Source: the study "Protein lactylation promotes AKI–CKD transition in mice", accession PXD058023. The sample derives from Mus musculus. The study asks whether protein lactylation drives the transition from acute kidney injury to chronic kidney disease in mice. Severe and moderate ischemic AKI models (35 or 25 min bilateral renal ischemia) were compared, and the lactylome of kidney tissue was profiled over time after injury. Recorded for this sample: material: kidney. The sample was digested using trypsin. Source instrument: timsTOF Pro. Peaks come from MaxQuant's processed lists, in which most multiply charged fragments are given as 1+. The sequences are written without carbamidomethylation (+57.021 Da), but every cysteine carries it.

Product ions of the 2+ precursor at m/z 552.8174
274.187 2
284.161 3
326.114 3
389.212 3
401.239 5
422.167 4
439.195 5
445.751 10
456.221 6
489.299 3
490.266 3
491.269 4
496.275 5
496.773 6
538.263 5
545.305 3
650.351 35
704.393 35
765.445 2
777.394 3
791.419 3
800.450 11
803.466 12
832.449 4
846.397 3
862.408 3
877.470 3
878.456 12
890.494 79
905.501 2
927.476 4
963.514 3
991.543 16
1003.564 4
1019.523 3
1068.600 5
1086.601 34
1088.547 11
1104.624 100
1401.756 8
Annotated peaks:
  274.187 y2 +VR
  389.212 y3 +D
  490.266 y4 +T
  704.393 y5 +K[+86.0368]
  803.466 y6 +V
  890.494 y7 +S
  445.751 y7(2+)
  991.543 y8 +T
  496.275 y8(2+)
  401.239 b4
  284.161 b3-H2O
  1104.624 prec
  496.773 y8(2+) iso1
Possible peptides:
1) ITSVK[+86.0368]TDVR (0.90)
Calculated monoisotopic mass: 1103.6186 Da
Mass error: +1.5 ppm
Matched intensity: 60%
Bonds covered: 7 of 8
Precursor neutral mass: 1103.620 Da
Residues the ladder does not order: V8-R9